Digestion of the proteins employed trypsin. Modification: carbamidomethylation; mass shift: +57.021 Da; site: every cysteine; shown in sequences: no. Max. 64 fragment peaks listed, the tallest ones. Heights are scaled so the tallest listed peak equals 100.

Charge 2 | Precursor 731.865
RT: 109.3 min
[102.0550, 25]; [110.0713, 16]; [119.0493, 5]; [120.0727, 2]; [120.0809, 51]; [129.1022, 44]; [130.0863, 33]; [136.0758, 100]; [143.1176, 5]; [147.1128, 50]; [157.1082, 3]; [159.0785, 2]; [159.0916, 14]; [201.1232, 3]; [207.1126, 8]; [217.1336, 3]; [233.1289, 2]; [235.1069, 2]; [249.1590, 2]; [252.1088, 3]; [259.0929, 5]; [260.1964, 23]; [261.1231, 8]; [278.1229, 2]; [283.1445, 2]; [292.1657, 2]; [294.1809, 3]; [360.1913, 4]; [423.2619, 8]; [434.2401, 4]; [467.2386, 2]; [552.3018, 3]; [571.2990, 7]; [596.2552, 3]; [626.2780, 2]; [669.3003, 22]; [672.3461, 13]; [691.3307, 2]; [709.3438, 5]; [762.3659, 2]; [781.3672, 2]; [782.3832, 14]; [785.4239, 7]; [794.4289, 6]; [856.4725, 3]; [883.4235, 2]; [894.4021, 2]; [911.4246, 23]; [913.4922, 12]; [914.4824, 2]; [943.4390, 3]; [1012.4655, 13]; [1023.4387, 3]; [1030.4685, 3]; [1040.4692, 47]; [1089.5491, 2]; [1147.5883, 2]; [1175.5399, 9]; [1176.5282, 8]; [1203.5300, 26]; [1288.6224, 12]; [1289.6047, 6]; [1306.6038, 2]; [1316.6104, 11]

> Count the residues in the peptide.
Length: 11 residues.

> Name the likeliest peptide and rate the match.
RFYSDLEEYLK
Reliability: confident, 99%

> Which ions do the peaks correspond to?
102.0550: imm E, 120.0809: imm F, 129.1022: y(1)-H2O+, 130.0863: y(1)-NH3+, 136.0758: imm Y, 147.1128: y(1)+, 259.0929: internal EE, 260.1964: y(2)+, 423.2619: y(3)+, 467.2386: b(3)+, 552.3018: y(4)+, 669.3003: b(5)+, 782.3832: b(6)+, 794.4289: y(6)+, 883.4235: a(7)+, 894.4021: b(7)-NH3+, 911.4246: b(7)+, 1012.4655: a(8)+, 1023.4387: b(8)-NH3+, 1040.4692: b(8)+, 1175.5399: a(9)+, 1203.5300: b(9)+, 1288.6224: a(10)+, 1316.6104: b(10)+

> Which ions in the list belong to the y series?
y1, y2, y3, y4 and y6.